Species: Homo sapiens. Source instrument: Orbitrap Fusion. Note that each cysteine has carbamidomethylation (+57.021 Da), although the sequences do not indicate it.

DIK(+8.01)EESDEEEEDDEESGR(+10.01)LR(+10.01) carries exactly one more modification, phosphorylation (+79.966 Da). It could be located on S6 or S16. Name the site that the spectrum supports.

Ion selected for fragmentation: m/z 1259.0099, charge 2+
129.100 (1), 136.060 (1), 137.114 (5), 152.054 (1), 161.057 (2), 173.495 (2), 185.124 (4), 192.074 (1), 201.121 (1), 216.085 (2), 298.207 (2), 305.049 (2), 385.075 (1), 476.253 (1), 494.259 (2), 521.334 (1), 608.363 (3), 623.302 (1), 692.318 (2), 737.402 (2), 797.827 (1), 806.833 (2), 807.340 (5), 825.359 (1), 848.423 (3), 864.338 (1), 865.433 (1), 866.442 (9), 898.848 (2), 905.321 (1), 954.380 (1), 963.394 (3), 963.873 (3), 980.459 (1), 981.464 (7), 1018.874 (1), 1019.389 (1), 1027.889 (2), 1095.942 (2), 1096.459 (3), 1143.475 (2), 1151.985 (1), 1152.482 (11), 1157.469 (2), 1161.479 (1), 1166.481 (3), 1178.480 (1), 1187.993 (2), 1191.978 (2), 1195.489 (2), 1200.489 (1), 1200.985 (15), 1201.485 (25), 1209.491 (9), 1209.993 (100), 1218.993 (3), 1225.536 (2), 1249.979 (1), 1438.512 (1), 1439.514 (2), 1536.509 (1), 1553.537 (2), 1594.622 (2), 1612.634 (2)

Localization to S6 is in line with y5 at 608.363, y7 at 866.442 and y8 at 981.464; localization to S16 is not. Position of the modification: S6. Written out: DIK(+8.01)EES(+79.97)DEEEEDDEESGR(+10.01)LR(+10.01).

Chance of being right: 99%
What each peak is: 185.12 = y1, 201.12 = a2, 298.21 = y2, 476.25 = b4-H2O, 494.26 = b4, 521.33 = y4, 608.36 = y5, 623.30 = b5, 692.32 = b6-H3PO4, 737.40 = y6, 797.83 = y13-H2O++, 806.83 = y13++, 807.34 = b7-H3PO4, 848.42 = y7-H2O, 864.34 = y14++, 866.44 = y7, 898.85 = y15-H3PO4++, 905.32 = b7, 981.46 = y8, 1027.89 = y17-H3PO4++, 1095.94 = y18-H3PO4++, 1096.46 = y18-H3PO4++ iso1, 1152.48 = y19-H3PO4++, 1201.49 = y19++, 1209.99 = precursor-H3PO4++, 1225.54 = y10, 1249.98 = precursor-H2O++, 1438.51 = b12-H3PO4, 1439.51 = b12-H3PO4 iso1, 1536.51 = b12, 1553.54 = b13-H3PO4, 1594.62 = y13-H2O, 1612.63 = y13